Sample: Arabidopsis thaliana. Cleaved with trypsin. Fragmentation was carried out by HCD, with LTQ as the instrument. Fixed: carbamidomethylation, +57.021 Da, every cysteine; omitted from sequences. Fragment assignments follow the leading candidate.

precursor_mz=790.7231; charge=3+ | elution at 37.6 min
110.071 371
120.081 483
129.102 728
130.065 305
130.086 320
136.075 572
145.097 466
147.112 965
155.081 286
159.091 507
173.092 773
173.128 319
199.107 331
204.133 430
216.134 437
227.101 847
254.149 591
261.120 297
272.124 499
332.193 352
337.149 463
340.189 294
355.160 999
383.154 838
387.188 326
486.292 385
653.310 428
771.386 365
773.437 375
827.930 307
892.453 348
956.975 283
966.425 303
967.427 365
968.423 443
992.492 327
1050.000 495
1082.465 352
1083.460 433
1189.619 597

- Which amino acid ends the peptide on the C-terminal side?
  That is lysine (K).

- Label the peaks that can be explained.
  147.112 y1 +K; 204.133 y2 +G; 332.193 y3 +Q; 216.134 y4(2+) +V; 1189.619 y11; 771.386 y15(2+); 827.930 y16(2+) +L; 892.453 y17(2+) +E; 956.975 y18(2+) +E; 992.492 y19(2+) +A; 1050.000 y20(2+) +D; 173.092 b2 +AT; 387.188 b4 +VD; 129.102 y1-H2O; 130.086 y1-NH3; 155.081 b2-H2O; 254.149 b3-H2O; 145.097 a2; 110.071 imm. H; 120.081 imm. F

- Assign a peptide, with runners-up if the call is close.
  ATVDAEELSGAHPAEVQSFVQGK
Chance of being right: 99%